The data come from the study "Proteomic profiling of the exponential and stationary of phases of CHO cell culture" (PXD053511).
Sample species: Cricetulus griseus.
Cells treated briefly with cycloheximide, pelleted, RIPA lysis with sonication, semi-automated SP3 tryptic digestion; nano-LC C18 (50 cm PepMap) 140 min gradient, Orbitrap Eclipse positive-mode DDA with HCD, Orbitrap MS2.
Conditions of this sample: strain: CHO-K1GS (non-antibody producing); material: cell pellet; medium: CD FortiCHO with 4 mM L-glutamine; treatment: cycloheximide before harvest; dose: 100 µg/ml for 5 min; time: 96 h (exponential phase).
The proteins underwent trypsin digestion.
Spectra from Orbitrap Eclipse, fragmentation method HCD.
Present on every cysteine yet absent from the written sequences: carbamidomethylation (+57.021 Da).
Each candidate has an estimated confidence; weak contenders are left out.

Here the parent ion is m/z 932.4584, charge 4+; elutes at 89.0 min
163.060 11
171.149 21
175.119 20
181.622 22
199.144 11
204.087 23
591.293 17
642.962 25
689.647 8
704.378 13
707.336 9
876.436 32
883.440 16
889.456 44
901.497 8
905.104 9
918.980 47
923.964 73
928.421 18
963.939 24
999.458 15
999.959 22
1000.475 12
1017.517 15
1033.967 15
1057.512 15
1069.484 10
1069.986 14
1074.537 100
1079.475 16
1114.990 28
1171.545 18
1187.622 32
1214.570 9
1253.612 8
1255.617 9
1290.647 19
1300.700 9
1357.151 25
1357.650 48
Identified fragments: 591.293 y5, 704.378 y6 +L, 889.456 y8 +GQ, 1017.517 y9 +Q, 1074.537 y10 +G, 1187.622 y11 +I, 1300.700 y12 +L, 199.144 b2 +VV, 1057.512 y10-NH3, 171.149 a2
Best match: VVPENLGLQEGTHELCYNAACALIGQGQLNQAMK
Certainty: 60%
Competing matches: nothing close